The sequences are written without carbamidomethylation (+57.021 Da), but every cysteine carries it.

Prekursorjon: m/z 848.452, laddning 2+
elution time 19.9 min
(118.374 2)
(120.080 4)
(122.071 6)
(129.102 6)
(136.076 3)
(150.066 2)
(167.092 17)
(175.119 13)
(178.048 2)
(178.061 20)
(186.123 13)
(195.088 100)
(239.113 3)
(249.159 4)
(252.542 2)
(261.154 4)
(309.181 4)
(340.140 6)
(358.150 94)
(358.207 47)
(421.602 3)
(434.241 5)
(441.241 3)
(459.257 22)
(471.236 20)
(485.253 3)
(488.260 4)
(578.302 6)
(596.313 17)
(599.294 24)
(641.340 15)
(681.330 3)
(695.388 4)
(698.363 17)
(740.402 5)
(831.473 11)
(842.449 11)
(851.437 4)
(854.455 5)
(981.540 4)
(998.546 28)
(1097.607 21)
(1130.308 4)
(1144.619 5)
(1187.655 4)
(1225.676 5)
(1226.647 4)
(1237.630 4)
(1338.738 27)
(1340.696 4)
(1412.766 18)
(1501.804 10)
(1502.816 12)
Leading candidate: GHYLQVGVFVHTPNK, firm
PTMs: none
Formula: C79H118N22O20
Calculated monoisotopic mass: 1694.8893 Da
Explained intensity: 77%
Backbone bonds with an ion: 11 of 14
Precursor neutral mass: 1694.889 Da
Residues whose order the peaks leave open: G1-H2, G7-V8, N14-K15
Annotated peaks: 261.154 y2+ +NK, 358.207 y3+ +P, 459.257 y4+ +T, 596.313 y5+ +H, 695.388 y6+ +V, 842.449 y7+ +F, 998.546 y9+ +GV, 1097.607 y10+ +V, 1225.676 y11+ +Q, 1338.738 y12+ +L, 1501.804 y13+ +Y, 195.088 b2+ +GH, 358.150 b3+ +Y, 471.236 b4+ +L, 599.294 b5+ +Q, 698.363 b6+ +V, 854.455 b8+ +GV, 1237.630 b11+ +FVH, 129.102 y1-H2O+, 441.241 y4-H2O+, 578.302 y5-H2O+, 340.140 b3-H2O+, 681.330 b6-NH3+, 167.092 a2+, 239.113 int. HT, 485.253 int. FVHT, 120.080 imm F, 136.076 imm Y, 1502.816 y13+ isotope

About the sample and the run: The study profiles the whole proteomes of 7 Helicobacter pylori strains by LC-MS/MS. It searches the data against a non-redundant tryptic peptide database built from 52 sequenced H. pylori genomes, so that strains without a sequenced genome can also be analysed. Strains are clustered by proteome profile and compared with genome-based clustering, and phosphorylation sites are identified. Sample conditions: organism: Helicobacter pylori. Proteolytic enzyme: trypsin.